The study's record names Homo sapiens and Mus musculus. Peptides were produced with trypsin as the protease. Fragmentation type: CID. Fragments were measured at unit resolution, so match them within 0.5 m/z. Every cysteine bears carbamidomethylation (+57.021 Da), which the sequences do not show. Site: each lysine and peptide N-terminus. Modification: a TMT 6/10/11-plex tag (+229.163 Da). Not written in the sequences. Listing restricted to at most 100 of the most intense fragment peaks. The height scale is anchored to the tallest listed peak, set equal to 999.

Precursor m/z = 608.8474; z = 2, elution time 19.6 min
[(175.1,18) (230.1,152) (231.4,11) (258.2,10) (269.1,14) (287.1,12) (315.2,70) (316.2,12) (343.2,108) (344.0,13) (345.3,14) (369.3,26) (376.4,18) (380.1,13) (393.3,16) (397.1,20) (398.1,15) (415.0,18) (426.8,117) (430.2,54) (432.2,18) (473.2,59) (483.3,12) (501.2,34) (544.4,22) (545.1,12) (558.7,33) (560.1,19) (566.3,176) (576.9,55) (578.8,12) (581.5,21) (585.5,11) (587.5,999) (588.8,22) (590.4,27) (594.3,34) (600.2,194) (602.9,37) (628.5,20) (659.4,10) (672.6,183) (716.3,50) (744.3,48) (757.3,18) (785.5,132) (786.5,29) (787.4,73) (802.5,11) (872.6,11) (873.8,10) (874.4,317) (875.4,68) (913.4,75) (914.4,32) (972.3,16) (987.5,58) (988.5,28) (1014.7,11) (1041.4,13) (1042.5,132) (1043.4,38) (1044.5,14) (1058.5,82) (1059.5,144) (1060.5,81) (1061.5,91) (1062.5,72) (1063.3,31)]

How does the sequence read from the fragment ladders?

The precursor sits at m/z 608.8474 with charge 2+, so the neutral mass is 1215.680 Da.

y series, C-terminal end first, starting from the mass of water plus a proton (19.018):
y? 716.3: +697.3 = residues not identified by this step
y? 787.4: +71.1 = A
y? 874.4: +87.0 = S
Gap between the last y ion and the whole peptide (MH+): 342.3 = L/I with the terminal +229.16

Reading from the N-terminal end, the b series starts at a proton (1.007):
b1 343.2: +342.2 = L/I with the terminal +229.16
b2 430.2: +87.0 = S
b3 501.2: +71.0 = A
b5 672.6: +171.4 = a gap that fits G + N (order open)
b6 785.5: +112.9 = L/I
b7 913.4: +127.9 = Q
b8 1042.5: +129.1 = E
Difference between MH+ less water and the last b ion: 156.2 = R

So far the sequence reads LSA<gap 171.4>LQER, with masses in place of the unread parts. I and L are not distinguished.

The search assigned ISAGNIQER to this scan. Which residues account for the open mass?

171.4 = GN (calculated 171.064)
The whole peptide comes to 1215.677 Da, against 1215.680 measured.

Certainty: near certain
Interpreted peaks: {"a1": 315.2, "b1": 343.2, "b2": 430.2, "a3": 473.2, "b3": 501.2, "b5": 672.6, "y6": 716.3, "b6": 785.5, "b6 M+1": 786.5, "y7": 787.4, "y8": 874.4, "y8 M+1": 875.4, "b7": 913.4, "b7 M+1": 914.4, "b8": 1042.5, "b8 M+1": 1043.4}